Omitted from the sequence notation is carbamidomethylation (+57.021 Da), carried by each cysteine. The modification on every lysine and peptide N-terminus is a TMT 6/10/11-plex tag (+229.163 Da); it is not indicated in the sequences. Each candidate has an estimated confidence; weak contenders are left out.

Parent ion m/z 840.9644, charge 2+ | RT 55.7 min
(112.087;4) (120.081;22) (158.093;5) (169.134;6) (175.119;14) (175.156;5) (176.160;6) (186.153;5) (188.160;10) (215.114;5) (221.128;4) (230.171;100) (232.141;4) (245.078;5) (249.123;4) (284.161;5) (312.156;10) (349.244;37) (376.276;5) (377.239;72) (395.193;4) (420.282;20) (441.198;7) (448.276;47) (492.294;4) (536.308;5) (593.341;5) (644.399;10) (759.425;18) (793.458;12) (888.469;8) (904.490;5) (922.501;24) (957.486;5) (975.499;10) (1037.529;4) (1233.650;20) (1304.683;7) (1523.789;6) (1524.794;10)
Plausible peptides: {"FAPVDESITFIGR": "confident, 99%"}
Monoisotopic mass: 1679.9086 Da; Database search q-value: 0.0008; Protein match: WASH complex subunit 5 (Washc5, Q8C2E7); Residues: 811-823; Species: Mus musculus; Measured neutral mass: 1679.914 Da; Order not fixed by the main ion series: P3-V4, F10-I11
Labelled peaks:
intact tag	230.171
b1	377.239
b2	448.276
a1	349.244
y8	922.501
F immonium	120.081
y11	1233.650
a2	420.282
b5	759.425
y1	175.119
y7	793.458
b4	644.399
int(PVD)	312.156
b7	975.499
b6	888.469
y12	1304.683
int(PVDE)	441.198
y1-NH3	158.093
y2-NH3	215.114
y8-H2O	904.490
b7-H2O	957.486
y5	593.341
int(DE)	245.078
y4	492.294
int(TF-CO)	221.128
y2	232.141
R-NH3 immonium	112.087
y9	1037.529
int(TF)	249.123

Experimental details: Source organism: Mus musculus. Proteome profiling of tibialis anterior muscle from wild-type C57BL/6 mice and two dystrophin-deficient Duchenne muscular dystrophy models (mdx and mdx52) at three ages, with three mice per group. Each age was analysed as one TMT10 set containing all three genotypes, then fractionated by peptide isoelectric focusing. Experimental condition: strain: C57BL/6 background; material: tibialis anterior muscle; health: mixed: healthy and Duchenne muscular dystrophy models; multiplexed genotypes: wild type, mdx, mdx52 (3 mice each); fraction: IEF fraction 36. The peptides result from digestion with trypsin. The instrument in this experiment was Q Exactive; ions were fragmented by HCD.